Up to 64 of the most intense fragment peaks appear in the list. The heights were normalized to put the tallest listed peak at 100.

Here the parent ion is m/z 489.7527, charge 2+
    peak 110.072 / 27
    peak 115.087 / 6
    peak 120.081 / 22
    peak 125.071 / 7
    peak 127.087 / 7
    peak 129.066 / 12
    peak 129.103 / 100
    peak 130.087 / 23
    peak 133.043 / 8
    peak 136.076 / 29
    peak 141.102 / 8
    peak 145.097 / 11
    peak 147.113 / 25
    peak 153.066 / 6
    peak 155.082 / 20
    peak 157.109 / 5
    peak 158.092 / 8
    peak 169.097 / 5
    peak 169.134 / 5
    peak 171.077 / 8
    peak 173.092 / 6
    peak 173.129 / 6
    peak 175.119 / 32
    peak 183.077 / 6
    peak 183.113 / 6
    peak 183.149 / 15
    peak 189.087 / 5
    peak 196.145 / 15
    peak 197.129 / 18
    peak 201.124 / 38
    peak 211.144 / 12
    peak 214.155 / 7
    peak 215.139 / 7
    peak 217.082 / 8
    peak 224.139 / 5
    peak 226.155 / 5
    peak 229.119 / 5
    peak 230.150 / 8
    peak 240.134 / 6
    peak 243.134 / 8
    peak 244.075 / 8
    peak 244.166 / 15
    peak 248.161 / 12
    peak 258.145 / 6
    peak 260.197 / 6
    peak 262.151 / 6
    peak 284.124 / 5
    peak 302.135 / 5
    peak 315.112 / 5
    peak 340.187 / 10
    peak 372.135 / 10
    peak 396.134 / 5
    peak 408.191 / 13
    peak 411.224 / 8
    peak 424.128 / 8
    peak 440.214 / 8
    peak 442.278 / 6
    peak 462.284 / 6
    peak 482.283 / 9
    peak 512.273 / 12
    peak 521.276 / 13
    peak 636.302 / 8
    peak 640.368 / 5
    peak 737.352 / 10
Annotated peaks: 147.113 is y1 +K | 248.161 is y2 +T | 408.191 is y3 +C(cam) | 521.276 is y4 +L | 636.302 is y5 +D | 737.352 is y6 +T | 129.103 is y1-H2O | 130.087 is y1-NH3 | 230.150 is y2-H2O | 224.139 is b2-H2O | 440.214 is b4-H2O | 214.155 is a2 | 133.043 is imm C(cam)
Best match: QLTDLC(cam)TK, probability 0.99
Mods: carbamidomethylation on C6 | Monoisotopic mass: 977.4852 Da | Mass error: +5.8 ppm | Bonds covered: 6 of 7 | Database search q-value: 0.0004 | Neutral mass: 977.491 Da

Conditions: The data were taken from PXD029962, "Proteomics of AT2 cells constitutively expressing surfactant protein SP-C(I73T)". In terms of species, the sample is from Mus musculus. Sample details: strain: C57BL/6J; material: isolated lung alveolar type 2 cells; genotype: wild type (WT/CreERT). Protease: trypsin. Setup: Q Exactive HF, HCD.